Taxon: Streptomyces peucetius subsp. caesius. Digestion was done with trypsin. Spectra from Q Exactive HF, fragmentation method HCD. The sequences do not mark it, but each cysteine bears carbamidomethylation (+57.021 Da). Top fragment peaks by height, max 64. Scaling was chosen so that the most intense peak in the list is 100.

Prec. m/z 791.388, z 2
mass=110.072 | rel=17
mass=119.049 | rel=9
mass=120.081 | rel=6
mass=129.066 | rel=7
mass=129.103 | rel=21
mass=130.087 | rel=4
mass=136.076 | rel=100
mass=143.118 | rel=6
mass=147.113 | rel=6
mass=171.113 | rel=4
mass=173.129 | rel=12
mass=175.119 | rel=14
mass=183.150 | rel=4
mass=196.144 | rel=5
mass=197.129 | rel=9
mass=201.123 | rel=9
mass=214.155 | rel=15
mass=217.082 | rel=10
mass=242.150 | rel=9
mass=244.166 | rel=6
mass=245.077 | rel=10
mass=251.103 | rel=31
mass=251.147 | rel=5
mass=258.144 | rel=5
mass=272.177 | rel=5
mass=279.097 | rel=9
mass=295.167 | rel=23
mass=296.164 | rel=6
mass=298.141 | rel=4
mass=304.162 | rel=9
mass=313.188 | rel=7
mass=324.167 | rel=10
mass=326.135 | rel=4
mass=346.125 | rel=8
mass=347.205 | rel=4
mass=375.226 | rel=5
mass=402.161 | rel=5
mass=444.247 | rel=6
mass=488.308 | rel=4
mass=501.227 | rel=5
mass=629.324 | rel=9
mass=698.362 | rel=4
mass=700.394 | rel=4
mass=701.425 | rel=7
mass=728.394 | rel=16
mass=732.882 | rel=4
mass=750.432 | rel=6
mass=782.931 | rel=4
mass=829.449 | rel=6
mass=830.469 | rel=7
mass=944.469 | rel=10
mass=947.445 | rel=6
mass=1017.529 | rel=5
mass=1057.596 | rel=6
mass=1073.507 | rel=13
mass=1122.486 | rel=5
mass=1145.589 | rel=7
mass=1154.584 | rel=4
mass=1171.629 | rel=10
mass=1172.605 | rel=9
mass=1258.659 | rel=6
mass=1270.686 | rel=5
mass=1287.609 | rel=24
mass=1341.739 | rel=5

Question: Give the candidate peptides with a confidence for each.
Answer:
1) KVTDGQVTDEVDYL (99%)

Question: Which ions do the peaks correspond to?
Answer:
| m/z | ion |
|---|---|
| 136.076 | immonium Y |
| 1287.609 | b_12 |
| 295.167 | y_2 |
| 728.394 | b_7 |
| 1073.507 | b_10 |
| 944.469 | b_9 |
| 629.324 | b_6 |
| 346.125 | internal TDE |
| 829.449 | b_8 |
| 444.247 | b_4 |
| 402.161 | internal TDGQ |
| 1154.584 | b_11-H2O |

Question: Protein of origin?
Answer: DNA-directed RNA polymerase subunit beta (rpoB, A0ABY6IC83), residues 504 to 517.

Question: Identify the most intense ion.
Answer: Ion immonium Y is the peak at m/z 136.076: the immonium ion of tyrosine.